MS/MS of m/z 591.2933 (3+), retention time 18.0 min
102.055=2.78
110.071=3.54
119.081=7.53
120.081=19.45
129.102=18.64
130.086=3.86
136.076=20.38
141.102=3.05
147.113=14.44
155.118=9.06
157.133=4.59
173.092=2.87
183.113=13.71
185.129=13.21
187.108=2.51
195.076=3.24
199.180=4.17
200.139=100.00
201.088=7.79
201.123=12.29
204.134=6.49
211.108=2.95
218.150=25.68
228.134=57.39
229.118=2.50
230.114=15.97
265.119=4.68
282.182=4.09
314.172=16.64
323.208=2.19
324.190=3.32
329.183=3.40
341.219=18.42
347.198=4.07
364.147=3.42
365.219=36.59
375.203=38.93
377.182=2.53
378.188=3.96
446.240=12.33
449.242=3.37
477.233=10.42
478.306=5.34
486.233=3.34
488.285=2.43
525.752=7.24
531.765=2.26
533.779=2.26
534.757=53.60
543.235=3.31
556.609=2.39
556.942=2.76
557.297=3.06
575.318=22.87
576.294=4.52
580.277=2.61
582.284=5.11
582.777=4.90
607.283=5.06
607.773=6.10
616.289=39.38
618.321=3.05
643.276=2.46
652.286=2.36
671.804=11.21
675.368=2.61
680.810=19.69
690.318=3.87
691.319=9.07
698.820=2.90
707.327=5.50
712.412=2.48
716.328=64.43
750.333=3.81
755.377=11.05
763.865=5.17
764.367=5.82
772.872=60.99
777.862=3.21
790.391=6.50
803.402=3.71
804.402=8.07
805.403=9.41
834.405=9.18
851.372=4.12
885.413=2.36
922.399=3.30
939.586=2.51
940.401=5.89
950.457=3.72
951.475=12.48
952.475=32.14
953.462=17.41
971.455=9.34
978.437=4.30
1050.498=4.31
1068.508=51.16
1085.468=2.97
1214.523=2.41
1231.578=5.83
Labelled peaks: {"147.113": "y1 +K", "218.150": "y2 +A", "618.321": "y5 +RDE", "755.377": "y6 +H", "971.455": "y8 +SE", "486.233": "y8²⁺", "1068.508": "y9 +P", "534.757": "y9²⁺", "1231.578": "y10 +Y", "616.289": "y10²⁺", "680.810": "y11²⁺ +E", "716.328": "y12²⁺ +A", "772.872": "y13²⁺ +L", "228.134": "b2 +NL", "341.219": "b3 +L", "777.862": "b13²⁺", "129.102": "y1-H2O", "130.086": "y1-NH3", "201.123": "y2-NH3", "329.183": "y3-H2O", "1050.498": "y9-H2O", "525.752": "y9-H2O²⁺", "607.283": "y10-H2O²⁺", "607.773": "y10-NH3²⁺", "671.804": "y11-H2O²⁺", "707.327": "y12-H2O²⁺", "763.865": "y13-H2O²⁺", "211.108": "b2-NH3", "323.208": "b3-H2O", "324.190": "b3-NH3", "200.139": "a2", "157.133": "internal-LA-CO", "173.092": "internal-AE-CO", "185.129": "internal-LA", "201.088": "internal-AE", "314.172": "internal-LAE", "477.233": "internal-LAEY", "102.055": "E immonium", "110.071": "H immonium", "136.076": "Y immonium", "764.367": "y13-H2O²⁺ iso1"}
Sequences that fit: {"NLLAEYPSEHRDEAK": "confident"}
Mods: none
Molecular formula: C76H118N22O27
Monoisotopic mass: 1770.8537 Da
Bonds covered: 10 of 14
Residues the ladder does not order: N1-L2, S8-E9, R11-E13

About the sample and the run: Species in the dataset: Cellulophaga lytica and Pseudosulfitobacter pseudonitzschiae. Conditions of this sample: material: cells from agar colonies; medium: RMAR agar (1.2% agar). Peptides were produced with trypsin as the protease. Instrument: Orbitrap Exploris 480 (fragmentation by HCD).